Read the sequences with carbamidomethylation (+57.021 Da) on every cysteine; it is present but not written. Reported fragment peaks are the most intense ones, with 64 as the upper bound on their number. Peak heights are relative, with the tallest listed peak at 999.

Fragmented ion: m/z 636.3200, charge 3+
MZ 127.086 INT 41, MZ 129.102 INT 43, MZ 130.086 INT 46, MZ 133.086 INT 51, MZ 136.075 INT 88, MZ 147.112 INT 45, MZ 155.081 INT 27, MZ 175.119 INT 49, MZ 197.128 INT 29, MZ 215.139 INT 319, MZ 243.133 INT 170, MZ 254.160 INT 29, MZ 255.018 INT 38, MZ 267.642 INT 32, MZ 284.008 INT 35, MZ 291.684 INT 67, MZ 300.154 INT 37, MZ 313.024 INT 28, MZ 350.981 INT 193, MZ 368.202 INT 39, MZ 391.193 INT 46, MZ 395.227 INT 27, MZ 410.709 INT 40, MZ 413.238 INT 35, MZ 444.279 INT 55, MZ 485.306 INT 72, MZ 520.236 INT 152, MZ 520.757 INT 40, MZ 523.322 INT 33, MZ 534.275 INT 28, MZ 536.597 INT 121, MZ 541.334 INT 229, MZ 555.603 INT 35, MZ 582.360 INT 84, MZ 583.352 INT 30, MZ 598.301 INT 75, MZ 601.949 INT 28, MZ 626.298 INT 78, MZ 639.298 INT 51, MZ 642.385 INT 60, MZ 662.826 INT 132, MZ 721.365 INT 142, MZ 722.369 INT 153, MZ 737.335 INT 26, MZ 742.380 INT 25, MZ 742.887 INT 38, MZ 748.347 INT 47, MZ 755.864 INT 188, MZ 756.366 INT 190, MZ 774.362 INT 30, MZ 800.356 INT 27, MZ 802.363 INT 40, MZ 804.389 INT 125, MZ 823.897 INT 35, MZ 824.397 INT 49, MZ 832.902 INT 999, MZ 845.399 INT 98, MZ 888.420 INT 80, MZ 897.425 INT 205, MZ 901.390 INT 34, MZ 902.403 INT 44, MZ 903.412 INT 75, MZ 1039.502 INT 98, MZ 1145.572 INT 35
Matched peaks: 175.12: y(1) +R, 391.19: y(3) +SE, 520.24: y(4) +E, 748.35: y(6) +LD, 845.40: y(7) +P, 1039.50: y(9) +PP, 598.30: y(10)++ +R, 662.83: y(11)++ +E, 755.86: y(12)++ +W, 804.39: y(13)++ +P, 536.60: y(13)+++, 832.90: y(14)++ +G, 555.60: y(14)+++, 897.43: y(15)++ +E, 243.13: b(2) +LE, 300.15: b(3) +G, 823.90: y(14)-H2O++, 824.40: y(14)-NH3++, 888.42: y(15)-H2O++, 215.14: a(2), 127.09: int. GP-CO, 155.08: int. GP, 254.16: int. RP, 639.30: int. PPLDES, 756.37: y(12)++ 13C
First choice: LEGPWERPPPLDESER, probability 90%
Mods: none | Matched intensity: 60% | Cleavages seen: 12 of 15 | Protein: Protein phosphatase 1 regulatory subunit 1B (PPP1R1B, Q9UD71) | Organism: Homo sapiens | Residues whose order the peaks leave open: L11-D12, S14-E15

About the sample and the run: The analysed material came from Homo sapiens. The technique used to fragment the peptides was HCD.